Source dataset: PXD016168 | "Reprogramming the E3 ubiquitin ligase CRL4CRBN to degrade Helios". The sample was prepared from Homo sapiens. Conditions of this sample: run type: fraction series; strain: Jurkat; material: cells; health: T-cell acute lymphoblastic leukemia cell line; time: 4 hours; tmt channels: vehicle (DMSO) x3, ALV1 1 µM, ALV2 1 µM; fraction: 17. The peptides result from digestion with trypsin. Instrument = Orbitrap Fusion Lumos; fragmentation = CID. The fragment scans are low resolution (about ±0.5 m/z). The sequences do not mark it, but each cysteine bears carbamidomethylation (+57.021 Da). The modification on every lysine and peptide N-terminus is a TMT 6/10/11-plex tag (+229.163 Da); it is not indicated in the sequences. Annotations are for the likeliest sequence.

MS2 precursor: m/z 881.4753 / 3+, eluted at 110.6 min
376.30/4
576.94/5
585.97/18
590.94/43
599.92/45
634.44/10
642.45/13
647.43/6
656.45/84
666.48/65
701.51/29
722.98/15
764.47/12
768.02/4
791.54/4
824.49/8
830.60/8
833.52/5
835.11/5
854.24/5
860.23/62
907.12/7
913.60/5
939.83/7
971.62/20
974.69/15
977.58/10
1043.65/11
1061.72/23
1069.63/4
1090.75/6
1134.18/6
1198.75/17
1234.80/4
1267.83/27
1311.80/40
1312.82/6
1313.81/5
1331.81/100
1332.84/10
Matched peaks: 376.30 -> y1, 701.51 -> y4, 830.60 -> y5, 977.58 -> y6, 1090.75 -> y7, 1234.80 -> y9, 1331.81 -> y10, 666.48 -> y10++, 722.98 -> y11++, 791.54 -> y12++, 835.11 -> y13++, 764.47 -> b6, 974.69 -> b8, 1061.72 -> b9, 1198.75 -> b10, 599.92 -> b10++, 1311.80 -> b11, 907.12 -> b16++, 971.62 -> b17++, 1134.18 -> b20++, 1043.65 -> b9-H2O, 590.94 -> b10-H2O++, 647.43 -> b11-H2O++, 768.02 -> b14-H2O++, 824.49 -> b15-H2O++, 656.45 -> b11++ or y16+++, 1312.82 -> b11 isotope, 1332.84 -> y10 isotope
Interpretation: TSSATSPISHLPGSLM(ox)EPVEK (99%)
Monoisotopic mass: 2641.4039 Da
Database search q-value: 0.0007
Protein's organism: Homo sapiens
Precursor neutral mass: 2641.404 Da
Termini: one end was not made by the enzyme
Order not shown by the fragments: T1-S6, P7-I8, G13-S14, P18-E20